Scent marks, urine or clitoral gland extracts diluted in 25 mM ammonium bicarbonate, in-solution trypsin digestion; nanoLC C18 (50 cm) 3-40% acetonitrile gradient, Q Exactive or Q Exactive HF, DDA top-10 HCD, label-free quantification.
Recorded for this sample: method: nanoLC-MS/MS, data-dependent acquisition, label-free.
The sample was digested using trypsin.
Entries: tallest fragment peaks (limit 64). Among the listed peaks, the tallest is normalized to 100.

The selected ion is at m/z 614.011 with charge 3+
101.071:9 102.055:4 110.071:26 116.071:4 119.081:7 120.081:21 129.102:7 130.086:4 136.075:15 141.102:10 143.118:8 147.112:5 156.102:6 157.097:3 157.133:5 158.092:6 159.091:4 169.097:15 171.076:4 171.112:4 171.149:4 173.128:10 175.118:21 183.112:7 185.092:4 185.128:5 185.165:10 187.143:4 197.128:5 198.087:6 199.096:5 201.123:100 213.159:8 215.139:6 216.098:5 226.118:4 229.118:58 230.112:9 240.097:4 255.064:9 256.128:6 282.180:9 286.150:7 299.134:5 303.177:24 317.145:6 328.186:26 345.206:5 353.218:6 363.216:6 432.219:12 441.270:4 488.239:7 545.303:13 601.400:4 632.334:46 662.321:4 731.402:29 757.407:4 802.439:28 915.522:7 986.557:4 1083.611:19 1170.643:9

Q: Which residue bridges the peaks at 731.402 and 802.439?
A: A difference of 71.037 is observed; it matches alanine (A), residue mass 71.037.

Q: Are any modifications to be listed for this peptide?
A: No modification to report.

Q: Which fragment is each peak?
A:
175.118 → y1
303.177 → y2
432.219 → y3
545.303 → y4
632.334 → y5
731.402 → y6
802.439 → y7
915.522 → y8
986.557 → y9
1083.611 → y10
1170.643 → y11
229.118 → b2
328.186 → b3
441.270 → b4
757.407 → b7
158.092 → y1-17
286.150 → y2-17
201.123 → a2
141.102 → internal PA-28
143.118 → internal AV-28
157.097 → internal SP-28
157.133 → internal AL-28
169.097 → internal PA
171.112 → internal AV
185.092 → internal SP
185.128 → internal AL
185.165 → internal IV-28
187.143 → internal LT-28
197.128 → internal LT-18
198.087 → internal QS-18
213.159 → internal IV
215.139 → internal LT
216.098 → internal QS
230.112 → internal TQ
256.128 → internal SPA
282.180 → internal PAL
299.134 → internal TQS-18
317.145 → internal TQS
353.218 → internal PALA
101.071 → Imm-Q
102.055 → Imm-E

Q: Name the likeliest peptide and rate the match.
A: DIVLTQSPALAVSLEQR (prob. 0.99)

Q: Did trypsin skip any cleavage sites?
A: There are none.

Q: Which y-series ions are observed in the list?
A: y1, y2, y3, y4, y5, y6, y7, y8, y9, y10 and y11.

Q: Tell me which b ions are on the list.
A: b2, b3, b4 and b7.